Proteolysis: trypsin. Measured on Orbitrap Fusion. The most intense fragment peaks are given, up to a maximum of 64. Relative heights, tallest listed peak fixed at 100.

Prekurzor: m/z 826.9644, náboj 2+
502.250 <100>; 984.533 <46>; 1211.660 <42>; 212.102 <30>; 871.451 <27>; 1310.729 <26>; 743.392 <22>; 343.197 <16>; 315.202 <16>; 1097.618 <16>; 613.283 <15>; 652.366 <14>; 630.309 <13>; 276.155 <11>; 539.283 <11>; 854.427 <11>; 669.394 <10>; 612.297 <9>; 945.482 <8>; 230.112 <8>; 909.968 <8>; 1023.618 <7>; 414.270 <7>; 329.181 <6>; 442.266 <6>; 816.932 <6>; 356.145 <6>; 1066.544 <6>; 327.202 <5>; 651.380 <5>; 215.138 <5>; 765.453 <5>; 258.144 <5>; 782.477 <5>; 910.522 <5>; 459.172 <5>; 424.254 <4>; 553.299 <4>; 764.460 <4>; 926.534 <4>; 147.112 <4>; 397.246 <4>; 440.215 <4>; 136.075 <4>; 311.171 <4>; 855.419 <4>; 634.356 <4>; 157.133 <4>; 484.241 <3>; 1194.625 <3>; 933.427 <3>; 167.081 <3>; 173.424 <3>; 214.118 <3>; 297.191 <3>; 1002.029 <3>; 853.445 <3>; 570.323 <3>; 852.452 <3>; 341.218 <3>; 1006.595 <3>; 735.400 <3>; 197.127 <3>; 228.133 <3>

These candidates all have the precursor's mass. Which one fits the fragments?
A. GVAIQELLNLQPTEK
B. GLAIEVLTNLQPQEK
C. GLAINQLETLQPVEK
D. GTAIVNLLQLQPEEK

GTAIVNLLQLQPEEK, option D. The number of matched b and y ions is 4 for A, 2 for B, 2 for C and 16 for D.

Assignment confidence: confident
Fragment ions: y4 (502.250), y8 (984.533), y10 (1211.660), b3-H2O (212.102), y7 (871.451), y11 (1310.729), y6 (743.392), b4 (343.197), a4 (315.202), y9 (1097.618), y5-NH3 (613.283), b7-NH3 (652.366), y5 (630.309), y2 (276.155), b6-NH3 (539.283), y7-NH3 (854.427), b7 (669.394), y5-H2O (612.297), b3 (230.112), b10 (1023.618), a5 (414.270), b5 (442.266), PEE internal (356.145), IVN internal (327.202), b7-H2O (651.380), b8-NH3 (765.453), y2-H2O (258.144), b8 (782.477), b5-H2O (424.254), b8-H2O (764.460), y1 (147.112), y4-H2O (484.241), y10-NH3 (1194.625), VN internal (214.118), y7-H2O (853.445), NLL internal (341.218), b10-NH3 (1006.595), NL internal (228.133)